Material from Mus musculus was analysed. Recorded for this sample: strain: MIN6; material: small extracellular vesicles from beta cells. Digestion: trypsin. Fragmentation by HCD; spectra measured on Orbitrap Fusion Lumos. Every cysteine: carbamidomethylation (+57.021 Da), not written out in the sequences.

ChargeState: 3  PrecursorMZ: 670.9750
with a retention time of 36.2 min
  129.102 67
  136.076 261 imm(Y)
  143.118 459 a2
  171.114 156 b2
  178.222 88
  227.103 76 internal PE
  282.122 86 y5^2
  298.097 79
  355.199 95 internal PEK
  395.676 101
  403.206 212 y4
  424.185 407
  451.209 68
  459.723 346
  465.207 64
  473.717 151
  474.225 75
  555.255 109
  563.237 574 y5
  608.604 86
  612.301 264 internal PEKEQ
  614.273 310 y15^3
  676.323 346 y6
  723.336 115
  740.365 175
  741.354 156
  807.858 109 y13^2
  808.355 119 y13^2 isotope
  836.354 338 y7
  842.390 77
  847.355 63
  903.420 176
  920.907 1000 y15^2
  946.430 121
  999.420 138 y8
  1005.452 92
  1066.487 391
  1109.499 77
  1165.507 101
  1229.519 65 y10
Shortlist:
* AVPEKEQETYCICGNGR, probability 0.99
Elemental formula: C82H131N25O30S2
Precursor error: +4.8 ppm
Cleavages seen: 8 of 16
Protein match: Alpha-2-macroglobulin (A2M, Q7SIH1)
Species: Bos taurus
Observed mass: 2009.903 Da